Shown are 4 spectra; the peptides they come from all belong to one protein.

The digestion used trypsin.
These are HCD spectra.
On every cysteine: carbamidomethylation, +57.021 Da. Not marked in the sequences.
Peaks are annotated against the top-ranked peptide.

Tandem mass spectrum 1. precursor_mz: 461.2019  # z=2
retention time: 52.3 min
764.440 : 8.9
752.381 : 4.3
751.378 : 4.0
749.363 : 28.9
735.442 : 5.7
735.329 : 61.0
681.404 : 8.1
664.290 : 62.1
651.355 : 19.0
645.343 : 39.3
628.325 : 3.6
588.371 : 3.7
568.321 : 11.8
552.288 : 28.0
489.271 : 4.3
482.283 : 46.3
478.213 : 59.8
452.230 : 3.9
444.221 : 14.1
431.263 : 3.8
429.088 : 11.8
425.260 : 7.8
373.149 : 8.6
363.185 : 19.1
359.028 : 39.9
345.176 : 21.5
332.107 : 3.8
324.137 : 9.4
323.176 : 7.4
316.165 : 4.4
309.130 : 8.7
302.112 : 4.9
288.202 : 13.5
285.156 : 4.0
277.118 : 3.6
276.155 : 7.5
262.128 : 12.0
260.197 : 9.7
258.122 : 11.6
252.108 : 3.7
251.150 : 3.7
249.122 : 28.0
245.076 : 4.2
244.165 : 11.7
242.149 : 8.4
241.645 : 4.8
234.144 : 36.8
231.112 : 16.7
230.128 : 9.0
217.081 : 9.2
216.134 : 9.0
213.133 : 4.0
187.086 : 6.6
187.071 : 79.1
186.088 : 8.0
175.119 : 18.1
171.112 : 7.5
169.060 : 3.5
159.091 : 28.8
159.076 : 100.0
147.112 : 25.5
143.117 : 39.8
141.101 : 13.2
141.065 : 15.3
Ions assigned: 147.112 y1 +K | 234.144 y2 +S | 363.185 y3 +E | 478.213 y4 +D | 664.290 y5 +W | 735.329 y6 +A | 187.071 b2 +DA | 216.134 y2-H2O | 345.176 y3-H2O | 324.137 y5-NH3^2 | 169.060 b2-H2O | 159.076 a2 | 217.081 internal ES | 230.128 internal AW-CO | 245.076 internal DE | 258.122 internal AW | 302.112 internal WD | 332.107 internal DES | 373.149 internal AWD | 159.091 imm. W
Best hit: DAAWDESK
How sure: 0.99
Apparently also in the isolation window: AGLLHNIGK, charge 2, m/z 461.78; its peaks: 242.149 b3 | 431.263 y4 | 568.321 y5 | 681.404 y6

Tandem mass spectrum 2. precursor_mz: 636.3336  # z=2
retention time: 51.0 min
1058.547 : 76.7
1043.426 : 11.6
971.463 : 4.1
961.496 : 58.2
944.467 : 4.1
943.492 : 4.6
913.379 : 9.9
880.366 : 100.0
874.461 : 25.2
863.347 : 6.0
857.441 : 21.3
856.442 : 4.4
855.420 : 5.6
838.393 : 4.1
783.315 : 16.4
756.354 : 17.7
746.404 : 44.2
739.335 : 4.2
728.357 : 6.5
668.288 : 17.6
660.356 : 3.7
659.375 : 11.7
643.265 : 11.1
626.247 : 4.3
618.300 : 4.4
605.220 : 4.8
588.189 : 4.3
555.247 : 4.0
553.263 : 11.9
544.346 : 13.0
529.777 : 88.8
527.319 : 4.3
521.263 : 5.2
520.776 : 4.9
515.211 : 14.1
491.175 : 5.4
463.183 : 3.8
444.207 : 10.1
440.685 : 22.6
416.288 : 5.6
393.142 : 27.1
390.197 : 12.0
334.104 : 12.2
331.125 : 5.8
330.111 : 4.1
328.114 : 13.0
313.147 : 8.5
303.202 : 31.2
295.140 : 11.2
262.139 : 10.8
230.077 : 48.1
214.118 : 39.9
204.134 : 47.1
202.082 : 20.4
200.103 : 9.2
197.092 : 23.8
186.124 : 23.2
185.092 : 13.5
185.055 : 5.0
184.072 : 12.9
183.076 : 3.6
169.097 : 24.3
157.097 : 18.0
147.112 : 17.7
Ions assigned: 147.112 y1 +K | 204.134 y2 +G | 303.202 y3 +V | 416.288 y4 +I | 544.346 y5 +Q | 659.375 y6 +D | 746.404 y7 +S | 874.461 y8 +Q | 961.496 y9 +S | 1058.547 y10 +P | 529.777 y10^2 | 214.118 b2 +VN | 527.319 y5-NH3 | 857.441 y8-NH3 | 943.492 y9-H2O | 944.467 y9-NH3 | 520.776 y10-H2O^2 | 521.263 y10-NH3^2 | 197.092 b2-NH3 | 186.124 a2 | 157.097 internal VG | 185.092 internal PS | 331.125 internal QSD | 444.207 internal SDQI | 515.211 internal PSQSD | 643.265 internal PSQSDQ
Best hit: VNPSQSDQIVGK
How sure: 0.99
Apparently also in the isolation window: NDYPDDYNEK, charge 2, m/z 636.76; its peaks: 230.077 b2 | 390.197 y3 | 393.142 b3 | 553.263 y4 | 605.220 b5 | 668.288 y5 | 783.315 y6 | 880.366 y7 | 1043.426 y8

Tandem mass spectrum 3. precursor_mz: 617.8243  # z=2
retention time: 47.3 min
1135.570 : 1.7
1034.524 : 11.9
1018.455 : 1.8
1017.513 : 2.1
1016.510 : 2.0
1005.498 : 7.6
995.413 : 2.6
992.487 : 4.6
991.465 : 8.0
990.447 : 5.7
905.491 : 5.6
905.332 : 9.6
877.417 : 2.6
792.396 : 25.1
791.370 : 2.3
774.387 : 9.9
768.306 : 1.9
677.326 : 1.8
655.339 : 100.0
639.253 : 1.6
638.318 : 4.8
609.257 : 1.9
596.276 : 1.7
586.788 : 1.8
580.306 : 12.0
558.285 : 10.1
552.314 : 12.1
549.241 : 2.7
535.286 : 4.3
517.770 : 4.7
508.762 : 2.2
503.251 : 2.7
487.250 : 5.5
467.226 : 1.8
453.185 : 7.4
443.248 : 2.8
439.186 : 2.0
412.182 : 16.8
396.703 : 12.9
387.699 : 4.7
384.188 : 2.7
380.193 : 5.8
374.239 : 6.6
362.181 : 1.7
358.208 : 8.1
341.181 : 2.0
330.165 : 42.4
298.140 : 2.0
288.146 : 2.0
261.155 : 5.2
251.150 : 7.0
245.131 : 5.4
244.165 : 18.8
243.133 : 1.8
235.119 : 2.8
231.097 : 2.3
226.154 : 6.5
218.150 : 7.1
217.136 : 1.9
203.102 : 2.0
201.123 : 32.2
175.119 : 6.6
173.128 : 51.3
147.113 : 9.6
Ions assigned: 147.113 y1 +K | 244.165 y2 +P | 358.208 y3 +N | 487.250 y4 +E | 558.285 y5 +A | 655.339 y6 +P | 792.396 y7 +H | 396.703 y7^2 | 1034.524 y9 +EI | 517.770 y9^2 | 201.123 b2 +SI | 330.165 b3 +E | 443.248 b4 +I | 580.306 b5 +H | 226.154 y2-H2O | 341.181 y3-NH3 | 638.318 y6-NH3 | 774.387 y7-H2O | 387.699 y7-H2O^2 | 1016.510 y9-H2O | 508.762 y9-H2O^2 | 173.128 a2 | 552.314 a5 | 235.119 internal HP | 243.133 internal IE | 251.150 internal IH | 298.140 internal PAE | 362.181 internal EIH-H2O | 380.193 internal EIH | 412.182 internal PAEN | 1017.513 y9-H2O isotope
Best hit: SIEIHPAENPK
How sure: 0.99

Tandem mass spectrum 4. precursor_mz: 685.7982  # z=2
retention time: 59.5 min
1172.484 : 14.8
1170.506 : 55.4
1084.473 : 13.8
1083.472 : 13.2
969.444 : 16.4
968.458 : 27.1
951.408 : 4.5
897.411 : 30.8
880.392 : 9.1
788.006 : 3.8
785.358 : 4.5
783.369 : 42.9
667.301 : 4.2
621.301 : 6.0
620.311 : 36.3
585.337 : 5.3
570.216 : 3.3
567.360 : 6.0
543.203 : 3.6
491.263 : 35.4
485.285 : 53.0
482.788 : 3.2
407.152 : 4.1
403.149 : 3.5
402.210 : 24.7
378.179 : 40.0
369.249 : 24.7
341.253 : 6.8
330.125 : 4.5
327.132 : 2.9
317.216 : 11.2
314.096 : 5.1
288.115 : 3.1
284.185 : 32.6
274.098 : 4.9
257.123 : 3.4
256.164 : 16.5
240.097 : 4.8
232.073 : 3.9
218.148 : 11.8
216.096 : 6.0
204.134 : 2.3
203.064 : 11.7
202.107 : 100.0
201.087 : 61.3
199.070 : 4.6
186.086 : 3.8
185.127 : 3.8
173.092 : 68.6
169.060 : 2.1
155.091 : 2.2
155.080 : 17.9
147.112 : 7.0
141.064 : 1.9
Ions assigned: 147.112 y1 +K | 218.148 y2 +A | 378.179 y3 +C | 491.263 y4 +L | 620.311 y5 +E | 783.369 y6 +Y | 897.411 y7 +N | 968.458 y8 +A | 1083.472 y9 +D | 1170.506 y10 +S | 201.087 b2 +AE | 288.115 b3 +S | 403.149 b4 +D | 880.392 y7-NH3 | 951.408 y8-NH3 | 570.216 b6-H2O | 173.092 a2 | 186.086 internal AN | 203.064 internal SD | 232.073 internal CA | 407.152 internal NYE | 1084.473 y9 isotope
Best hit: AESDANYELCAK
How sure: 0.99

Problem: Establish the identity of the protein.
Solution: L-glutamate gamma-semialdehyde dehydrogenase (B9G79_12515, A0A1Z3NA48, Bdellovibrio bacteriovorus).

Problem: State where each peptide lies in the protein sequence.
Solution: DAAWDESK (206-213), AESDANYELCAK (326-337), VNPSQSDQIVGK (513-524), SIEIHPAENPK (804-814).

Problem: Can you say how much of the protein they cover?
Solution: Together they cover 43 out of 982 residues (4%).